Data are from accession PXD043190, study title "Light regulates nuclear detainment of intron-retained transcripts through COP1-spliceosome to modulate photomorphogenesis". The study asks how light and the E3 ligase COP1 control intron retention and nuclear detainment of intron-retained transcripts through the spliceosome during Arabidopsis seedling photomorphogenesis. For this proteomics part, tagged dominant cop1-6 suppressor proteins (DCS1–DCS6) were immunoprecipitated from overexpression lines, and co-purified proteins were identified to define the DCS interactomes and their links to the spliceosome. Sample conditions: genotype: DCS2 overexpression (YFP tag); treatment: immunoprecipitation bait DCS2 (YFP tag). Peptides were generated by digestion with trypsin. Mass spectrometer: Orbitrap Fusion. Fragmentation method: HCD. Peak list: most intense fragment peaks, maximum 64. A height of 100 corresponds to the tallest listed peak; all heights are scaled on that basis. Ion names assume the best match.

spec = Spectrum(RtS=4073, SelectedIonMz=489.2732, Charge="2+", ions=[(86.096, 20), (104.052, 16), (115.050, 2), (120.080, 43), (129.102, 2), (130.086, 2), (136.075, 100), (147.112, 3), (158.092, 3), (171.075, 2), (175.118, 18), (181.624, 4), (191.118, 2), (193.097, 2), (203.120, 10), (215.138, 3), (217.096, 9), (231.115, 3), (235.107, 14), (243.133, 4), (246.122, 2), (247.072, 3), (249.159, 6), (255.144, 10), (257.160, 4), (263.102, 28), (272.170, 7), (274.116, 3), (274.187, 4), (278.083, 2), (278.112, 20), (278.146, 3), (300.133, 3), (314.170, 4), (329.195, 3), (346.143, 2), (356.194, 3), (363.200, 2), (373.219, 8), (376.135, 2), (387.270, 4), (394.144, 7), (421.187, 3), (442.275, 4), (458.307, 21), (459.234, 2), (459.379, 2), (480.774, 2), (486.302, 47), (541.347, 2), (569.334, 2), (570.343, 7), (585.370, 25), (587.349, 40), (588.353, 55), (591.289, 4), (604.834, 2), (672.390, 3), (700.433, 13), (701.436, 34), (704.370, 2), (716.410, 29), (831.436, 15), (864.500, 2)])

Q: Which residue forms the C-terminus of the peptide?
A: Arginine (R).

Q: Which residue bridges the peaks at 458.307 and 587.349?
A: gap=129.042; residue=glutamate (E); residue mass=129.043

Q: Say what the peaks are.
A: 136.075 is imm Y; 587.349 is y5; 458.307 is y4; 278.112 is b3; 86.096 is imm L/I; 175.118 is y1; 700.433 is y6; 274.187 is y2; 257.160 is y2-NH3; 387.270 is y3; 314.170 is internal LEA; 158.092 is y1-NH3; 569.334 is y5-H2O; 115.050 is b2

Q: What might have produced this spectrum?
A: GGYLEAIVR [secure, 99%]

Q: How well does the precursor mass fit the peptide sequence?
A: The theoretical m/z is 489.2744, which gives an error of -2.4 ppm.

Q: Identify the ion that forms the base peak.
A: Identity of m/z 136.075: imm Y - the immonium ion of tyrosine.

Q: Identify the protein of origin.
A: V-type proton ATPase subunit d1 (VHA-d1, Q9LJI5), residues 13 to 21 (other genes whose proteins hold it: 4).

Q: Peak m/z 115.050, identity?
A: The ion observed at m/z 115.050 is b2. It represents the first 2 residues (GG), charge 1+.